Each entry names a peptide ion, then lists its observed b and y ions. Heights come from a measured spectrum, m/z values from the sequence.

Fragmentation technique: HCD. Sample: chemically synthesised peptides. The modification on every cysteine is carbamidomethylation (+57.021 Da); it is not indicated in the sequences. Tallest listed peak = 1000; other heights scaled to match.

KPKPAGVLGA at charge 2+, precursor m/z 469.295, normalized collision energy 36
147.08	618 (y2)
226.15	283 (b2)
260.16	174 (y3)
261.67	10 (b5 2+)
290.18	18 (b6 2+)
339.72	111 (b7 2+)
354.25	111 (b3)
359.23	7 (y4)
396.26	32 (b8 2+)
416.25	5 (y5)
424.77	11 (b9 2+)
522.34	182 (b5)
579.36	187 (b6)
584.34	88 (y7)
678.43	1000 (b7)
712.44	34 (y8)
791.51	241 (b8)
809.49	96 (y9)
848.54	35 (b9)

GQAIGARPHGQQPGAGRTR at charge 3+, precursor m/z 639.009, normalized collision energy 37
175.12	230 (y1)
186.09	1000 (b2)
257.12	671 (b3)
357.70	295 (y7 2+)
421.73	86 (y8 2+)
473.25	138 (b10 2+)
514.27	90 (y10 2+)
560.33	93 (y5)
617.35	135 (y6)
631.33	197 (y12 2+)
654.37	132 (b7)
709.38	98 (y13 2+)
714.40	516 (y7)
773.41	348 (y15 2+)
829.95	214 (y16 2+)
865.47	372 (y17 2+)
888.48	101 (b9)
945.50	113 (b10)
1201.62	124 (b12)

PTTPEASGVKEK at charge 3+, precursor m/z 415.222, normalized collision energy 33
147.11	412 (y1)
199.11	436 (b2)
276.16	469 (y2)
300.16	200 (b3)
324.19	210 (y6 2+)
404.25	284 (y3)
472.76	1000 (y9 2+)
523.28	197 (y10 2+)
526.25	428 (b5)
560.34	354 (y5)
647.37	493 (y6)
718.41	472 (y7)
847.45	287 (y8)
944.50	326 (y9)

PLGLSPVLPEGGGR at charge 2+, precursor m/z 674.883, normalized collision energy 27
175.12	57 (y1)
211.14	354 (b2)
232.14	15 (y2)
268.17	389 (b3)
289.16	11 (y3)
346.18	69 (y4)
381.25	358 (b4)
441.25	88 (y9 2+)
468.28	527 (b5)
484.76	43 (y10 2+)
565.33	25 (b6)
569.81	19 (y12 2+)
572.28	378 (y6)
626.36	56 (y13 2+)
664.40	48 (b7)
685.36	141 (y7)
777.49	106 (b8)
784.43	52 (y8)
881.48	1000 (y9)
968.52	543 (y10)
1081.60	46 (y11)
1138.62	314 (y12)
1251.71	43 (y13)

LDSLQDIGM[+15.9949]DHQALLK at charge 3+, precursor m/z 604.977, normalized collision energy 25
147.11	52 (y1)
229.12	396 (b2)
260.20	44 (y2)
316.15	159 (b3)
429.23	17 (b4)
514.76	157 (y9 2+)
557.29	34 (b5)
571.31	154 (y10 2+)
572.38	12 (y5)
628.82	373 (y11 2+)
692.85	602 (y12 2+)
709.44	14 (y6)
749.39	233 (y13 2+)
785.40	12 (b7)
792.91	1000 (y14 2+)
824.46	12 (y7)
842.43	14 (b8)
850.42	504 (y15 2+)
1028.52	97 (y9)
1141.60	11 (y10)
1256.63	37 (y11)

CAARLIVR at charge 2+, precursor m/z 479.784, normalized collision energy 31
175.12	1000 (y1)
232.08	261 (b2)
274.19	92 (y2)
286.65	60 (b5 2+)
303.11	106 (b3)
343.19	84 (b6 2+)
364.25	24 (y6 2+)
387.27	139 (y3)
392.73	47 (b7 2+)
399.77	38 (y7 2+)
459.21	107 (b4)
500.36	313 (y4)
572.30	155 (b5)
685.38	415 (b6)
727.49	15 (y6)
784.45	640 (b7)

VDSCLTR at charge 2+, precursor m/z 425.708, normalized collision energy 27
175.12	93 (y1)
215.10	324 (b2)
275.14	21 (y4 2+)
276.17	104 (y2)
302.13	27 (b3)
318.66	67 (y5 2+)
376.17	10 (y6 2+)
389.25	172 (y3)
549.28	142 (y4)
636.31	1000 (y5)
751.34	816 (y6)

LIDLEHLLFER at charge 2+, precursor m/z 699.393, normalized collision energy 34
175.12	367 (y1)
227.18	220 (b2)
304.16	83 (y2)
342.20	529 (b3)
407.73	334 (y6 2+)
451.23	201 (y3)
472.25	100 (y7 2+)
528.80	153 (y8 2+)
564.31	391 (y4)
586.31	431 (y9 2+)
642.85	170 (y10 2+)
677.40	535 (y5)
721.39	209 (b6)
814.46	740 (y6)
834.47	111 (b7)
943.50	524 (y7)
1056.58	321 (y8)
1171.61	1000 (y9)
1284.69	92 (y10)

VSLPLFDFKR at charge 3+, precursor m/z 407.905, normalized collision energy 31
175.12	161 (y1)
187.11	127 (b2)
225.64	76 (y3 2+)
303.21	41 (y2)
356.69	53 (y5 2+)
397.24	5 (b4)
413.23	87 (y6 2+)
450.28	273 (y3)
461.76	796 (y7 2+)
518.30	25 (y8 2+)
565.31	254 (y4)
712.38	1000 (y5)
825.46	468 (y6)
922.51	443 (y7)

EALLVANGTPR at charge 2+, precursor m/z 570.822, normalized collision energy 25
175.12	10 (y1)
201.09	251 (b2)
272.17	121 (y2)
308.16	2 (y6 2+)
314.17	424 (b3)
357.70	22 (y7 2+)
373.22	33 (y3)
414.24	52 (y8 2+)
427.26	208 (b4)
430.24	105 (y4)
470.78	72 (y9 2+)
506.30	5 (y10 2+)
526.32	101 (b5)
544.28	259 (y5)
597.36	29 (b6)
615.32	1000 (y6)
711.40	8 (b7)
714.39	783 (y7)
768.43	8 (b8)
827.47	320 (y8)
869.47	9 (b9)
940.56	66 (y9)
1011.59	3 (y10)

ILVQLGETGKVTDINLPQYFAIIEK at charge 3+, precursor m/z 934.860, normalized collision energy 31
147.11	56 (y1)
227.18	669 (b2)
276.16	85 (y2)
326.24	155 (b3)
389.24	162 (y3)
454.30	236 (b4)
502.32	96 (y4)
554.81	492 (y9 2+)
567.39	129 (b5)
569.85	12 (b11 2+)
573.36	97 (y5)
611.35	40 (y10 2+)
624.41	18 (b6)
677.88	130 (b13 2+)
734.42	28 (b14 2+)
753.45	42 (b7)
782.42	19 (y13 2+)
791.45	62 (b15 2+)
847.99	41 (b16 2+)
854.50	21 (b8)
883.49	191 (y7)
975.04	18 (y17 2+)
1011.55	82 (y8)
1025.56	28 (y18 2+)
1039.61	30 (b10)
1108.60	1000 (y9)
1118.60	103 (y20 2+)
1138.68	53 (b11)
1175.14	60 (y21 2+)
1221.69	94 (y10)
1239.17	26 (y22 2+)
1288.70	55 (y23 2+)
1335.73	87 (y11)
1354.76	93 (b13)
1448.81	33 (y12)
1467.84	23 (b14)
1563.84	22 (y13)
1581.88	47 (b15)
1664.89	41 (y14)
1694.97	42 (b16)